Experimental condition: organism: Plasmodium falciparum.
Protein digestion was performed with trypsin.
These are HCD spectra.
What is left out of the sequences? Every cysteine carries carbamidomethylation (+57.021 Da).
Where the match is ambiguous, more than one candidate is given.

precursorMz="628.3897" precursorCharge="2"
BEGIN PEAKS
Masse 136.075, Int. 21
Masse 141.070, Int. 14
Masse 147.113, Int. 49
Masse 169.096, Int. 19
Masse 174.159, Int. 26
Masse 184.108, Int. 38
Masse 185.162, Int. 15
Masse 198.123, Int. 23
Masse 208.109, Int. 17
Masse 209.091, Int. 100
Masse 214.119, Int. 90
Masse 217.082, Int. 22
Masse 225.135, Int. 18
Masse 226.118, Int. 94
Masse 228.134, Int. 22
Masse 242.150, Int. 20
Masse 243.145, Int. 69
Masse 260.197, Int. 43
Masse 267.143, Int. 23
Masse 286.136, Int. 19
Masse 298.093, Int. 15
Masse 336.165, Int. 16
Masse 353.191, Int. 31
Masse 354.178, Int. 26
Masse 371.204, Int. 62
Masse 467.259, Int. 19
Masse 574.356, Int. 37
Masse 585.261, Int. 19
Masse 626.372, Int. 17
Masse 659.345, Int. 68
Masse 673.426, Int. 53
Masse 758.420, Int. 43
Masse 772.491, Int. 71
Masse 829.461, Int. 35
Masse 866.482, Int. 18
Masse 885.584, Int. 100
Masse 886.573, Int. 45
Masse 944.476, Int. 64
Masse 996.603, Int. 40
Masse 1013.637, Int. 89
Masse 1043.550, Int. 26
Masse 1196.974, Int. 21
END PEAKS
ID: NKQIVVNSILK
Chance of being right: 99%
Runners-up: none
Modifications: none
Theoretical neutral mass: 1254.7660 Da
Precursor error: -0.9 ppm
Explained intensity: 51%
Cleavages seen: 7 of 10
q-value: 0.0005
Observed mass: 1254.765 Da
Residues whose order the peaks leave open: N1-K2, N7-I9
Annotated peaks: 147.113 is y_1, 225.135 is b_2-H2O, 226.118 is b_2-NH3, 242.150 is internal QI, 243.145 is b_2, 260.197 is y_2, 353.191 is b_3-H2O, 354.178 is b_3-NH3, 371.204 is b_3, 467.259 is b_4-NH3, 574.356 is y_5, 673.426 is y_6, 772.491 is y_7, 866.482 is b_8-NH3, 885.584 is y_8, 886.573 is y_8 iso1, 1013.637 is y_9
Apparently also in the isolation window: VNVDAVGGEALGR, 2+, precursor 628.83. Ions: 214.119 is b_2, 659.345 is y_7, 758.420 is y_8, 829.461 is y_9, 944.476 is y_10, 1043.550 is y_11